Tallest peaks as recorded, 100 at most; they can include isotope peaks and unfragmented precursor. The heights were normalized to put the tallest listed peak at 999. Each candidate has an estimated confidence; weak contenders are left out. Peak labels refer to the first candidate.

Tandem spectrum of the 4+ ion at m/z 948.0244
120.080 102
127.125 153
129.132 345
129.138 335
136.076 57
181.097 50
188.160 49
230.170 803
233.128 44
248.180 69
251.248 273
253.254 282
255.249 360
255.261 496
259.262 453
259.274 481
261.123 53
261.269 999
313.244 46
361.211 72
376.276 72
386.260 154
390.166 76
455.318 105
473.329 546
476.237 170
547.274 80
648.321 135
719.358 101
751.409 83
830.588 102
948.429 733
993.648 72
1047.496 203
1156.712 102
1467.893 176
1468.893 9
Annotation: 376.276 [y1] | 473.329 [y2] | 830.588 [y3] | 993.648 [y4] | 1156.712 [y5] | 1467.893 [y8] | 361.211 [b1] | 476.237 [b2] | 547.274 [b3] | 648.321 [b4] | 719.358 [b5] | 1047.496 [b8] | 751.409 [b10²⁺] | 455.318 [y2-H2O] | 390.166 [internal-PYE] | 120.080 [imm(F)] | 136.076 [imm(Y)] | 230.170 [whole tag] | 127.125 [tag reporter] | 129.132 [tag reporter] | 129.138 [tag reporter] | 1468.893 [y8+i]
Call: (tmt)-MDATANDVPK(tmt)PYEVQGFPTIYYK(tmt)PK(tmt)
P(correct): 0.99
Mods: a TMT 6/10/11-plex tag on the N-terminus, a TMT 6/10/11-plex tag on K10, a TMT 6/10/11-plex tag on K23 and a TMT 6/10/11-plex tag on K25; Elemental formula: C165[13C]16H278N34[15N]4O47S; Theoretical neutral mass: 3788.0670 Da; Error: +0.4 ppm; Matched intensity: 46%; Bonds covered: 13 of 24; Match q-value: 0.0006; From protein: Protein disulfide-isomerase (MGAL_10B041861, A0A8B6G1S8); Organism: Mytilus galloprovincialis

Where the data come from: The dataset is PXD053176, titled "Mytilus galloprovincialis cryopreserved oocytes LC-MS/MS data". Origin (species): Mytilus galloprovincialis. Sample conditions: material: oocytes; multiplexed conditions: seawater control, DMSO 1.5 M, ethylene glycol 1.5 M, each cryoprotectant with flash freezing or monitored slow freezing; fraction: 8. Protease: trypsin. Acquisition was done on LTQ Orbitrap Elite.